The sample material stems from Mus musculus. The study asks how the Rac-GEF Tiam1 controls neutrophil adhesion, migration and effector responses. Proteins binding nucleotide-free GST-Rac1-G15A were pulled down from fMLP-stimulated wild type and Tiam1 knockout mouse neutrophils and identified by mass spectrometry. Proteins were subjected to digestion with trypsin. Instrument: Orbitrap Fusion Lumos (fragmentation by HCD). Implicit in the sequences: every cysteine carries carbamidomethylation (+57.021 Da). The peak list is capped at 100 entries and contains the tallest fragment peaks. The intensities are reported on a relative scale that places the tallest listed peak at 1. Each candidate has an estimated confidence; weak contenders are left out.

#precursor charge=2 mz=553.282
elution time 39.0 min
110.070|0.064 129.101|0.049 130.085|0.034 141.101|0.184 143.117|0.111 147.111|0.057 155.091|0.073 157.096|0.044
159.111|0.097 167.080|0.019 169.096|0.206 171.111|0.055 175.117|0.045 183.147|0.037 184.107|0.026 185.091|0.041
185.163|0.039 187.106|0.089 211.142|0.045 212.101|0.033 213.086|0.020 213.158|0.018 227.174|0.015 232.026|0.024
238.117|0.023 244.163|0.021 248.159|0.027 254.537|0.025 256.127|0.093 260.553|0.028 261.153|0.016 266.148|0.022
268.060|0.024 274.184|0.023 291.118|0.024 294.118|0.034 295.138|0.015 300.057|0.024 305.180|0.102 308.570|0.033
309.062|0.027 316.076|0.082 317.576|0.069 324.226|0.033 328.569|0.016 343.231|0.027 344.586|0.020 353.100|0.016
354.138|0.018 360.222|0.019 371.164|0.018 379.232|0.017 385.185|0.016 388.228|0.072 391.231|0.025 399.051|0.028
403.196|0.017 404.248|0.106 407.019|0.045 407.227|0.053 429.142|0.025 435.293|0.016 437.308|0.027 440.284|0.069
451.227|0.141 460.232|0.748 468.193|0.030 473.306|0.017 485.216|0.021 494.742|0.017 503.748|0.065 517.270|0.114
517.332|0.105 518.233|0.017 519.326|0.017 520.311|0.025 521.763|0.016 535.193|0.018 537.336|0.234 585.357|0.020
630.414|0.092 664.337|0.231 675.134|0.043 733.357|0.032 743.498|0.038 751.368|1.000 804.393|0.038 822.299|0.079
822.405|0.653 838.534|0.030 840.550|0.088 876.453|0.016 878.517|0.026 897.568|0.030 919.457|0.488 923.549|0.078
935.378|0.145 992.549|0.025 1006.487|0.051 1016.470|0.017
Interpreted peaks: {"y1": 175.117, "y2": 274.184, "y3": 388.228, "y4": 517.270, "y5": 664.337, "y6": 751.368, "y7": 822.405, "y8": 919.457, "y8++": 460.232, "y9": 1006.487, "y9++": 503.748, "b2": 187.106, "y6-H2O": 733.357, "y7-H2O": 804.393, "y7-NH3++": 403.196, "y8-H2O++": 451.227, "y9-H2O++": 494.742, "b2-H2O": 169.096, "b3-H2O": 266.148, "a2": 159.111, "internal-SP-CO": 157.096, "internal-SP-H2O": 167.080, "internal-SP": 185.091, "internal-SPA-H2O": 238.117, "internal-SPA": 256.127}
Candidate: VSPASFENVR [near certain]
Cleavages seen: 9 of 9; Measured neutral mass: 1104.549 Da